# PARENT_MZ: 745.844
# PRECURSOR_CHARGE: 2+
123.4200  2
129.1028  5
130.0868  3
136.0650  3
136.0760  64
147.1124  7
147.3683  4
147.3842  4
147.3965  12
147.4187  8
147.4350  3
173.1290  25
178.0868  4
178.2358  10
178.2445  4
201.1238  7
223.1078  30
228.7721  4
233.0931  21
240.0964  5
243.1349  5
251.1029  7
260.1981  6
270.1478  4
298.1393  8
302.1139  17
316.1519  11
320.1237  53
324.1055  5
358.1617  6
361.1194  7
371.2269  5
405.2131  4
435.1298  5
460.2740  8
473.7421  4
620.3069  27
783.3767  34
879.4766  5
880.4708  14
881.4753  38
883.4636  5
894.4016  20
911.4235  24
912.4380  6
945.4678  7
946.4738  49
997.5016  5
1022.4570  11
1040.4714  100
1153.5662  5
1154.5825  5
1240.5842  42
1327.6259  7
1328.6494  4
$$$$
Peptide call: YSSIEQYC[+57.0215]AELK
Conf.: 99%
Modified residues: carbamidomethylation on C8
Elemental formula: C65H99N15O23S
Theoretical neutral mass: 1489.6759 Da
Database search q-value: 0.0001
Protein: Protein lava lamp-like (LOC113508037, A0A7E5X0V2)
Measured neutral mass: 1489.673 Da
Annotation: y1-H2O (129.1028), y1-NH3 (130.0868), immonium Y (136.0760), y1 (147.1124), int SI-CO (173.1290), int SI (201.1238), a2 (223.1078), b2-H2O (233.0931), int IE (243.1349), b2 (251.1029), y2 (260.1981), b3-H2O (320.1237), int C[+57.0215]AE (361.1194), y3-H2O (371.2269), y4 (460.2740), y5 (620.3069), y6 (783.3767), y7-NH3 (894.4016), y7 (911.4235), y8-H2O (1022.4570), y8 (1040.4714), y9 (1153.5662), y10 (1240.5842), y11 (1327.6259)

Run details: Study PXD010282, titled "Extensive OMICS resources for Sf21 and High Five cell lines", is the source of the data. The study covers Spodoptera frugiperda and Trichoplusia ni. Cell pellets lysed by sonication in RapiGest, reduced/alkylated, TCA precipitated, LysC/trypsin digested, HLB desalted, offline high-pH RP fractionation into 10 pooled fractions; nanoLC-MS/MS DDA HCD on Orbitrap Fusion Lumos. Enzyme: trypsin. These are deconvoluted peaks, so an ion of higher charge, the precursor included, can appear at its 1+ m/z.